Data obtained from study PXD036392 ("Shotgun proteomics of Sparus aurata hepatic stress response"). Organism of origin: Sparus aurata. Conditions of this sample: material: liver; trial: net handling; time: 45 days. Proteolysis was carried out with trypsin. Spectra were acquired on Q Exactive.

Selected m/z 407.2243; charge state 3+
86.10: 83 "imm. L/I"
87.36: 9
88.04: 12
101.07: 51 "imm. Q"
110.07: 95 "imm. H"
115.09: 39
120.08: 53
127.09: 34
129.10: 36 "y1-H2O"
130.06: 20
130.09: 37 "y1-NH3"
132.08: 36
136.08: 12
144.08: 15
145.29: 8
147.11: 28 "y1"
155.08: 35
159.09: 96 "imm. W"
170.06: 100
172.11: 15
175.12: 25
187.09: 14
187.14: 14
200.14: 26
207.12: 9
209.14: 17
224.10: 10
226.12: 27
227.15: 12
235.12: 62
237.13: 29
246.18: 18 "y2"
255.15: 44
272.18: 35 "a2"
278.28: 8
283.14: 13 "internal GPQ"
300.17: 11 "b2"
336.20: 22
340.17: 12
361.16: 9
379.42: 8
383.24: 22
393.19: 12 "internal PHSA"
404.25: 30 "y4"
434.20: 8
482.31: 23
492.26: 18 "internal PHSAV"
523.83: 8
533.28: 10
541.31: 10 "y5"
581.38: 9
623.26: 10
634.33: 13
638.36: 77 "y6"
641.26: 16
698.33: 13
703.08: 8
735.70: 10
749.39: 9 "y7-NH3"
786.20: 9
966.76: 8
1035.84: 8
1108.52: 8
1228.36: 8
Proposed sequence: WLGPQPHSAVK
Reliability: 99%
Mods: none
Calculated monoisotopic mass: 1218.6509 Da
Organism: Sparus aurata
Order taken from the database: W1-L2, G3-Q5, S8-A9
Likely also present: HPGSFDVVHVK (3+, m/z 407.88): b2 235.12, y3 383.24, y4 482.31, y5 581.38, b6 641.26